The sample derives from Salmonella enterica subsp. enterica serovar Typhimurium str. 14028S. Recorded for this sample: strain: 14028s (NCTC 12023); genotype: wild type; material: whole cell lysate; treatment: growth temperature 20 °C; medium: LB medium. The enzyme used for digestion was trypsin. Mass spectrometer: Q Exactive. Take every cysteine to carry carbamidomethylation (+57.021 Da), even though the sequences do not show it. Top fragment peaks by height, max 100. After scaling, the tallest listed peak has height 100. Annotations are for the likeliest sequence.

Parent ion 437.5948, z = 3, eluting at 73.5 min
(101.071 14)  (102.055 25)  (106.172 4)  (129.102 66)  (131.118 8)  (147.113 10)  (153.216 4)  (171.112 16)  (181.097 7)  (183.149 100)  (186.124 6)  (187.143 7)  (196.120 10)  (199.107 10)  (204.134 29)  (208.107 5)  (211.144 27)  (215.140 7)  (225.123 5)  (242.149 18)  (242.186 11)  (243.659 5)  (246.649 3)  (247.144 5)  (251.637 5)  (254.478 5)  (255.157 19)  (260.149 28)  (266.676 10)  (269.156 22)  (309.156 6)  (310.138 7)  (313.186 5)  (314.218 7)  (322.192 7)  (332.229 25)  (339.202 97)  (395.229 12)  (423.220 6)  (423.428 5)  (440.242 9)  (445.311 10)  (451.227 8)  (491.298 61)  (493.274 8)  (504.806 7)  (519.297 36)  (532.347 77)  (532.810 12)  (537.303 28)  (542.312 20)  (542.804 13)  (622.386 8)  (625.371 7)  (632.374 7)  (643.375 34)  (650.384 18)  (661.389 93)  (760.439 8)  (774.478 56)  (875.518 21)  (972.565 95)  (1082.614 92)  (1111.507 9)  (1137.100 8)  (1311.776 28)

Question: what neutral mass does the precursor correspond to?
1309.763 Da = 3 × (m/z − 1.00728).

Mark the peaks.
183.149 → a2
339.202 → b3
972.565 → y9
661.389 → y6
1082.614 → y10-H2O
532.347 → y5
129.102 → y1-H2O
774.478 → y7
519.297 → b5-H2O
643.375 → y6-H2O
204.134 → y2
537.303 → b5
211.144 → b2
102.055 → immonium E
332.229 → y3
875.518 → y8
650.384 → b6
242.149 → IQ internal
171.112 → PT-CO internal
101.071 → immonium Q
242.186 → LK internal
266.676 → y5++
445.311 → y4
199.107 → PT internal
147.113 → y1
215.140 → TL internal
632.374 → b6-H2O
322.192 → y6-H2O++
314.218 → y3-H2O
181.097 → PT-H2O internal
187.143 → TL-CO internal
186.124 → y2-H2O

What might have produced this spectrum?
* PIQPTLESLKGK [0.99]

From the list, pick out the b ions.
b2, b3, b5 and b6.

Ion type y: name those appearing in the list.
y1, y2, y3, y4, y5, y6, y7, y8 and y9.